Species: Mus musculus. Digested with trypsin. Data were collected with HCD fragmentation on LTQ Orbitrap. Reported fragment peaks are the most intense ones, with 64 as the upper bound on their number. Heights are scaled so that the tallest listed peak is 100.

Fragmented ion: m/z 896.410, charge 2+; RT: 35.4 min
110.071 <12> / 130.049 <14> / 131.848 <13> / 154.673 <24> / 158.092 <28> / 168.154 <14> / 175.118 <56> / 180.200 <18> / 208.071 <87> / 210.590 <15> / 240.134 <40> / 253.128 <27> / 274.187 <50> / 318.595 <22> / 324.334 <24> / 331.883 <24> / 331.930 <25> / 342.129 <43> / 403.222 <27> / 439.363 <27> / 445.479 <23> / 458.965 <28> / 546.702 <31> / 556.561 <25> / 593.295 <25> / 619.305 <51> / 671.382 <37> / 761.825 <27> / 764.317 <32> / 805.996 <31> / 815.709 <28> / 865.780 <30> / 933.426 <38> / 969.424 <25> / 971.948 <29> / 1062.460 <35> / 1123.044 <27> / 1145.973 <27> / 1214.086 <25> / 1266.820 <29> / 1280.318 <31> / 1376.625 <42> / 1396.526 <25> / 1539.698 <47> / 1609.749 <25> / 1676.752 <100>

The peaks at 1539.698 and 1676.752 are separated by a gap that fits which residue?
The observed gap, 137.054, agrees with the residue mass of histidine (H), 137.059.

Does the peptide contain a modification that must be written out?
Yes. Modification entry: dimethylation on the N-terminus.

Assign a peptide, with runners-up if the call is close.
{"(me2)-SHYSNIEANESEEVR": "fairly confident, 90%"}

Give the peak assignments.
110.071: immonium H | 158.092: y1-NH3 | 175.118: y1 | 253.128: b2 | 274.187: y2 | 403.222: y3 | 619.305: y5 | 761.825: y13-NH3^2 | 933.426: y8 | 1062.460: y9 | 1376.625: y12 | 1539.698: y13 | 1676.752: y14

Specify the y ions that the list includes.
y1, y2, y3, y5, y8, y9, y12, y13 and y14.